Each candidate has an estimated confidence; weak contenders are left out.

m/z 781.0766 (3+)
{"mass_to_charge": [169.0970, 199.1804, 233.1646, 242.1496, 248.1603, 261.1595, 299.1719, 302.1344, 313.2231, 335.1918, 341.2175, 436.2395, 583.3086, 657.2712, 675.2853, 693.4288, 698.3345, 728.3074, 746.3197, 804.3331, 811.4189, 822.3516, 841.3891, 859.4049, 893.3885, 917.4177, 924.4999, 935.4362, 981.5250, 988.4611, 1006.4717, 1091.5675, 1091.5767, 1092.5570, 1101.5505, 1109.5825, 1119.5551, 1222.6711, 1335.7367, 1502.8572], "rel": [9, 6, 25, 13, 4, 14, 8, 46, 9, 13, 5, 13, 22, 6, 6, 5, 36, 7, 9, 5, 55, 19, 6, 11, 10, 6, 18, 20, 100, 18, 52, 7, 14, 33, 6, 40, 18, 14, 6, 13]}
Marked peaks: 248.1603 y2; 335.1918 y3; 436.2395 y4; 583.3086 y5; 698.3345 y6; 811.4189 y7; 924.4999 y8; 981.5250 y9; 1109.5825 y10; 1222.6711 y11; 261.1595 b2; 822.3516 b7; 935.4362 b8; 1006.4717 b9; 1119.5551 b10; 1091.5767 y10-H2O; 1092.5570 y10-NH3; 1502.8572 y14-NH3; 804.3331 b7-H2O; 917.4177 b8-H2O; 988.4611 b9-H2O; 1101.5505 b10-H2O; 233.1646 a2; 1091.5675 a10; 242.1496 internal LQ; 299.1719 internal LQG
Leading candidate: LFSETDEIALLQGIIDFTSTK (confidence 0.99)
Modifications: none
Monoisotopic mass: 2340.2101 Da
Bond coverage: 14 of 20
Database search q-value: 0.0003
Precursor neutral mass: 2340.208 Da
Order not shown by the fragments: L1-F2, S3-E7, T20-K21

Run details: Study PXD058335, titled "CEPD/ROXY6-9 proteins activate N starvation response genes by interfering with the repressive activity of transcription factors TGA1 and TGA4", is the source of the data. Organism(s): Arabidopsis thaliana. Conditions of this sample: strain: Col-0; material: root; treatment: biotin 150 µM, 1 h; extract: streptavidin pull-down of biotinylated proteins. The protein sample was treated with trypsin for digestion. Data were collected on Q Exactive HF. Where isotope peaks gave a fragment's charge, it was converted to its singly charged m/z.